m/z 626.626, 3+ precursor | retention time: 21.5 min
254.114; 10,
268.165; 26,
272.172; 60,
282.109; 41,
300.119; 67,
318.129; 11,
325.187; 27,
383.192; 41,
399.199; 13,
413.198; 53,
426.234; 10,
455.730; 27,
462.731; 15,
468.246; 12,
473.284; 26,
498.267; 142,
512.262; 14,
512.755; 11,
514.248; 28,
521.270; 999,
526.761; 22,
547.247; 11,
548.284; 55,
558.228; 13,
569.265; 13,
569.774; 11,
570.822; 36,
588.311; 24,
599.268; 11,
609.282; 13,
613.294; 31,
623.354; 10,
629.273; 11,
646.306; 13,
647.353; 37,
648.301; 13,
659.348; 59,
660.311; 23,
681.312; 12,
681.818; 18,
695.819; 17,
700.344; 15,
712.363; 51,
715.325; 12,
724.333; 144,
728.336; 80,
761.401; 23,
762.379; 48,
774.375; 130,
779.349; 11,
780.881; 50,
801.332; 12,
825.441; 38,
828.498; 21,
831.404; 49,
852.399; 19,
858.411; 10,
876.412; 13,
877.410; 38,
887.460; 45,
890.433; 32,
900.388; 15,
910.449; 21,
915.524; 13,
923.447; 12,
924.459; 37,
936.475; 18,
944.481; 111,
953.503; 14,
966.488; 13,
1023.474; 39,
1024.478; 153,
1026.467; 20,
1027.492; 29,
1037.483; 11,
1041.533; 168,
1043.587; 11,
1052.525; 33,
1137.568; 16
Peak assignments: b3-H2O 300.119 | b3 318.129 | b4-H2O 413.198 | y8++ 514.248 | y4 548.284 | y9-H2O++ 569.774 | y5 647.353 | y10++ 660.311 | y11++ 695.819 | y12-H2O++ 715.325 | y12++ 724.333 | y6 762.379 | b14-NH3++ 779.349 | y13++ 780.881 | y14++ 831.404 | y7 890.433 | y8 1027.492
Peptide matches: {"DTTLGAYEHQDVPFER": "99%"}
PTMs: none
Calculated mass: 1876.8592 Da
Backbone bonds with an ion: 10 of 15
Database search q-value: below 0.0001
Source protein: Non-ribosomal peptide synthase/polyketide synthase (HNV28_00820, A0A7Y4MPZ5)
Order not shown by the fragments: D1-T2, Y7-E8, P13-R16
Probable second peptide in the scan: YAEHAGVPVQIVDPEPR [z=3] - y2 272.172 | y4 498.267 | y5 613.294 | y6 712.363 | b7 728.336 | y7 825.441 | b9 924.459 | y8 953.503

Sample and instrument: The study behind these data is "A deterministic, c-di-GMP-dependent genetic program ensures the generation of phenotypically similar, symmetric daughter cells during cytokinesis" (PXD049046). Organism: Myxococcus xanthus. Experimental condition: material: cells; treatment: biotin 100 µM and cephalexin 35 µg/ml; time: 4 h; medium: 1% CTT liquid medium; extract: streptavidin enrichment of biotinylated proteins, on-bead tryptic digest. The protease used was trypsin. Run on Orbitrap Exploris 480, fragmented with HCD.